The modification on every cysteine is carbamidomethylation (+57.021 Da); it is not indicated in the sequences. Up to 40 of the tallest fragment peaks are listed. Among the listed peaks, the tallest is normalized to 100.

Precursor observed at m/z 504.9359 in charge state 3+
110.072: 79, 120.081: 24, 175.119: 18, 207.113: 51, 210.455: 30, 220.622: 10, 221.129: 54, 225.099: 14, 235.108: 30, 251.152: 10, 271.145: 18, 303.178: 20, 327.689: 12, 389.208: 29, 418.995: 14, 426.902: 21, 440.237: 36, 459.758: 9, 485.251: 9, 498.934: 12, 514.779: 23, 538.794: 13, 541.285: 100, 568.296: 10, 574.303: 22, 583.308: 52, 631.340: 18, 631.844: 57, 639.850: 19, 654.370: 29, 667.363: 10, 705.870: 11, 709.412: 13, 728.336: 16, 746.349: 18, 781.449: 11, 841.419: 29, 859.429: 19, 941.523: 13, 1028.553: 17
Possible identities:
1) SFIHSSSLITHQR [99%]
Elemental formula: C66H105N21O20
Error: +0.9 ppm
Intensity explained: 77%
Bonds covered: 10 of 12
Taxon: Homo sapiens
Neutral mass: 1511.786 Da
Order taken from the database: S1-F2
What each peak is:
110.072: 79 = immonium H, 120.081: 24 = immonium F, 175.119: 18 = y1, 207.113: 51 = a2, 210.455: 30 = ?, 220.622: 10 = y3^2+, 221.129: 54 = ?, 225.099: 14 = internal HS, 235.108: 30 = b2, 251.152: 10 = internal IH, 271.145: 18 = y4^2+, 303.178: 20 = y2, 327.689: 12 = y5^2+, 389.208: 29 = y10^3+, 418.995: 14 = ?, 426.902: 21 = y11^3+, 440.237: 36 = y3, 459.758: 9 = ?, 485.251: 9 = b4, 498.934: 12 = p-18^3+, 514.779: 23 = y9^2+, 538.794: 13 = ?, 541.285: 100 = y4, 568.296: 10 = ?, 574.303: 22 = y10-18^2+, 583.308: 52 = y10^2+, 631.340: 18 = y11-17^2+, 631.844: 57 = ?, 639.850: 19 = y11^2+, 654.370: 29 = y5, 667.363: 10 = ?, 705.870: 11 = ?, 709.412: 13 = ?, 728.336: 16 = b7-18, 746.349: 18 = b7, 781.449: 11 = ?, 841.419: 29 = b8-18, 859.429: 19 = b8, 941.523: 13 = y8, 1028.553: 17 = y9

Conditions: The specimen is from Homo sapiens. Recorded for this sample: strain: U2OS; material: cells; method: Q Exactive HF; fraction: F6. The proteins underwent trypsin digestion. The peptide ions were fragmented by HCD.